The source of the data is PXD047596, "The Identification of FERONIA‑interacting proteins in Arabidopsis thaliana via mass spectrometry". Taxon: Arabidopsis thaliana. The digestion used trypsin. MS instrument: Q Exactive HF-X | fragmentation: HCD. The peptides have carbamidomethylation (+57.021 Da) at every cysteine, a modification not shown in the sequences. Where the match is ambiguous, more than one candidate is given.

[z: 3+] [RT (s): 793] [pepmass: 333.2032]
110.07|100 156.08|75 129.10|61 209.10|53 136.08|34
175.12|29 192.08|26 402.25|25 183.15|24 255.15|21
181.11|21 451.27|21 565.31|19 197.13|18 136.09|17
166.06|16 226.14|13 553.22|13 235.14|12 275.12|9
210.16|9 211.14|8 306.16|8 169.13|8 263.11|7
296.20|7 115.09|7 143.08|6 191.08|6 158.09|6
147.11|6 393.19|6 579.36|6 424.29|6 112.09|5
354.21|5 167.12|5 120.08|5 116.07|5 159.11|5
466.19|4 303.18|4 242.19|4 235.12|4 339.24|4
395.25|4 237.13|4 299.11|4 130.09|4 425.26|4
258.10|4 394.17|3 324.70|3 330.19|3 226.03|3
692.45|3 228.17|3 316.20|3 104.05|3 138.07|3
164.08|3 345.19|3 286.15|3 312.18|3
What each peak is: 110.07 (immonium H); 156.08 (y1); 209.10 (b2); 183.15 (internal PL-CO); 255.15 (y2); 181.11 (a2); 451.27 (y4); 197.13 (internal PV); 226.14 (y4^2); 211.14 (internal PL); 306.16 (b3); 169.13 (internal PV-CO); 296.20 (internal PVV); 579.36 (y5); 424.29 (internal KPVV); 354.21 (y3); 242.19 (internal LK); 235.12 (internal HP); 339.24 (internal PLK); 395.25 (y7^2); 237.13 (y2-H2O); 692.45 (y6); 138.07 (y1-H2O)
Candidates, best first:
1. AHPLKPVVH (confidence 99%)
PTMs: none
Calculated monoisotopic mass: 996.5869 Da
Intensity explained: 52%
Bond coverage: 7 of 8
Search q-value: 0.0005
Protein: Sm-like protein LSM8 (LSM8, Q8VYI0)
Residues: 90-98
Taxon: Arabidopsis thaliana